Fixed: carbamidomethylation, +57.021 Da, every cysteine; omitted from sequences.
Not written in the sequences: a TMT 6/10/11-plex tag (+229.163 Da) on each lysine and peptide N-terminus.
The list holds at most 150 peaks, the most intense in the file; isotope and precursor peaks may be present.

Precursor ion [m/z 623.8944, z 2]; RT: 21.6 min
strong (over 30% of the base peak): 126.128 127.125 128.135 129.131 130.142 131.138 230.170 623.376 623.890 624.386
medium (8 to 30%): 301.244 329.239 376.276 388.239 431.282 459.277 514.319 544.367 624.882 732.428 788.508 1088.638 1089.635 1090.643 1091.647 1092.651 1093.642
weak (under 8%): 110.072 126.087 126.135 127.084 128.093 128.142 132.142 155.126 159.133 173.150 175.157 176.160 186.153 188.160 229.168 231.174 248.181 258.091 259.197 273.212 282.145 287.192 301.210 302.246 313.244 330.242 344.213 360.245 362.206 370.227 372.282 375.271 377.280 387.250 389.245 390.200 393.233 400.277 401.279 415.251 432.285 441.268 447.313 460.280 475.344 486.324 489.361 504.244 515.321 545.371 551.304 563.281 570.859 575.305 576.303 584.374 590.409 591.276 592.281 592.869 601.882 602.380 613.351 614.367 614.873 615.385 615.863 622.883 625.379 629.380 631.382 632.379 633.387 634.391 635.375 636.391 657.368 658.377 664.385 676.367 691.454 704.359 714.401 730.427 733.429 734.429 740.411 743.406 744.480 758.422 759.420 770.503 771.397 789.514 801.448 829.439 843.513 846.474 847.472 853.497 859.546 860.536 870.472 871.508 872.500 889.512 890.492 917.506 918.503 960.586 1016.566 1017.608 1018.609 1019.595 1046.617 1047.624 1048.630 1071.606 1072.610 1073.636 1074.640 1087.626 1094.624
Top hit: GTAPTTLK (confident)
Calculated mass: 1245.7698 Da
Backbone bonds with an ion: 7 of 7
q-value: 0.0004
Protein: Proteoglycan 4 (PRG4, Q92954)
Protein's organism: Homo sapiens
Order not fixed by the main ion series: none
Fragment ions: 126.128 [tag reporter] | 126.135 [tag reporter] | 127.125 [tag reporter] | 128.135 [tag reporter] | 128.142 [tag reporter] | 129.131 [tag reporter] | 130.142 [tag reporter] | 131.138 [tag reporter] | 132.142 [tag reporter iso1] | 230.170 [cleaved tag] | 231.174 [cleaved tag iso1] | 259.197 [a1+] | 287.192 [b1+] | 360.245 [a2+] | 370.227 [b2-H2O+] | 376.276 [y1+] | 377.280 [y1+ iso1] | 388.239 [b2+] | 389.245 [b2+ iso1] | 431.282 [a3+] | 432.285 [a3+ iso1] | 441.268 [b3-H2O+] | 459.277 [b3+] | 460.280 [b3+ iso1] | 489.361 [y2+] | 590.409 [y3+] | 615.385 [p-NH3++] | 623.890 [p++] | 624.386 [p++ iso1] | 624.882 [p++ iso2] | 625.379 [p++ iso3] | 691.454 [y4+] | 730.427 [a6+] | 740.411 [b6-H2O+] | 758.422 [b6+] | 759.420 [b6+ iso1] | 770.503 [y5-H2O+] | 788.508 [y5+] | 789.514 [y5+ iso1] | 843.513 [a7+] | 853.497 [b7-H2O+] | 859.546 [y6+] | 871.508 [b7+] | 960.586 [y7+]
Another precursor seems to contribute: VANPCVK, charge 2, m/z 623.37; its peaks: 400.277 [b2+] | 475.344 [y2+] | 514.319 [b3+] | 635.375 [y3+] | 732.428 [y4+] | 771.397 [b5+] | 846.474 [y5+] | 870.472 [b6+] | 917.506 [y6+]

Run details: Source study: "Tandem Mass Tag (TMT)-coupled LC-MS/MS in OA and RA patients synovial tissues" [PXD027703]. Organism(s): Homo sapiens. Quantitative proteomics comparing synovial tissue from rheumatoid arthritis and osteoarthritis patients undergoing joint replacement. Patient samples were pooled into three groups per disease, TMT-labelled, combined into one multiplex and fractionated by high pH reversed phase; each run is one fraction of the mixed sample. The sample: run type: fraction series; material: synovial tissue; mixed groups: rheumatoid arthritis pools and osteoarthritis pools; extract: high pH reversed-phase peptide fraction. Protease: trypsin. These are HCD spectra acquired on Q Exactive.